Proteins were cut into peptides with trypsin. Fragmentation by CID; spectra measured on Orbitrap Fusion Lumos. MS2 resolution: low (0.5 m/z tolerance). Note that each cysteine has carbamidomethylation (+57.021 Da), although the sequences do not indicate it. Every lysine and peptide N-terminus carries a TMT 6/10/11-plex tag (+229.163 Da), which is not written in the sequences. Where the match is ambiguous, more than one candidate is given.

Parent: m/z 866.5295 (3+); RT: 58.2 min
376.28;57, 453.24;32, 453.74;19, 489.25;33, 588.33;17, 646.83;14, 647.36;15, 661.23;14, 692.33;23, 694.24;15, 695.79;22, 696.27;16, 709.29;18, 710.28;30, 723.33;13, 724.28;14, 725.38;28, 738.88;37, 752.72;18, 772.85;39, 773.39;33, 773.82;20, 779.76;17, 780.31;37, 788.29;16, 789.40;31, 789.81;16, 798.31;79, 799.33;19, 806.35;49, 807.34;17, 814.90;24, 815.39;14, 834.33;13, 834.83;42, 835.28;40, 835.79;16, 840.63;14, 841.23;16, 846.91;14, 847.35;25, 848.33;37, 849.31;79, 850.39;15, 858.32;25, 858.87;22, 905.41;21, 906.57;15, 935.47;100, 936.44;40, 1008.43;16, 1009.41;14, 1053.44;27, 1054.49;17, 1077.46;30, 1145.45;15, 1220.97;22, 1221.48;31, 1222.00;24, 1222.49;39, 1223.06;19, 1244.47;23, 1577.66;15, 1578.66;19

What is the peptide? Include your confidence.
1. IKSEHPGLSIGDTAKK (confidence 99%)

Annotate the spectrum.
| m/z | ion |
|---|---|
| 376.28 | y1 +K |
| 905.41 | y4 +TAK |
| 453.24 | y4++ |
| 1077.46 | y6 +GD |
| 724.28 | y10++ |
| 772.85 | y11++ +P |
| 841.23 | y12++ +H |
| 1053.44 | b5 |
| 661.23 | b8++ +PGL |
| 1577.66 | b11 +SIG |
| 789.40 | b11++ |
| 847.35 | b12++ +D |
| 780.31 | b11-H2O++ |
| 906.57 | y4 isotope |
| 1054.49 | b5 isotope |

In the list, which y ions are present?
y1, y4, y6, y10, y11 and y12.